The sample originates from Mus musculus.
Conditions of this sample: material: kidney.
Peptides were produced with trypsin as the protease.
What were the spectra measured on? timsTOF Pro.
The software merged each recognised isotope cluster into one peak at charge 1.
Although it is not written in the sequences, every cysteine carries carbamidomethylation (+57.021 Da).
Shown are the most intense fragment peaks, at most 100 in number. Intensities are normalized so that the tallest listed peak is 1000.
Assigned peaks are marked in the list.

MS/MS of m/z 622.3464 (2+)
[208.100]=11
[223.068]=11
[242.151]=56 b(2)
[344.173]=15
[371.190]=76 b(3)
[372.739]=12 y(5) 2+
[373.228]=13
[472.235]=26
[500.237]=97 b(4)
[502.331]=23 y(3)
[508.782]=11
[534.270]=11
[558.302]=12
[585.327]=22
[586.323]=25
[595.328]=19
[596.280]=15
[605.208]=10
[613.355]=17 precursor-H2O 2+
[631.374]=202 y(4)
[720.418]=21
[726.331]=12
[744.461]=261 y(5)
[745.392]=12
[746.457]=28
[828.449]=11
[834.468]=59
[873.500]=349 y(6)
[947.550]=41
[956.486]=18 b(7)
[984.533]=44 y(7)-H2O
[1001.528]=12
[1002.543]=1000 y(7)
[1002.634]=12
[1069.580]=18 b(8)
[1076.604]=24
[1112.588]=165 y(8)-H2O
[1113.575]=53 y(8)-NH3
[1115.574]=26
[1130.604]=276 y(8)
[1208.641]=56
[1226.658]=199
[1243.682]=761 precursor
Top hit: IQEELEK(hib)LR
Confidence in the match: strong, 90%
Modifications: hydroxyisobutyrylation on K7
Elemental formula: C54H94N14O19
Mass error: -3.0 ppm
Explained intensity: 83%
Cleavages seen: 8 of 8
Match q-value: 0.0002
Protein: Ribosome-binding protein 1 (Rrbp1, Q99PL5)
Organism: Mus musculus
Observed mass: 1242.678 Da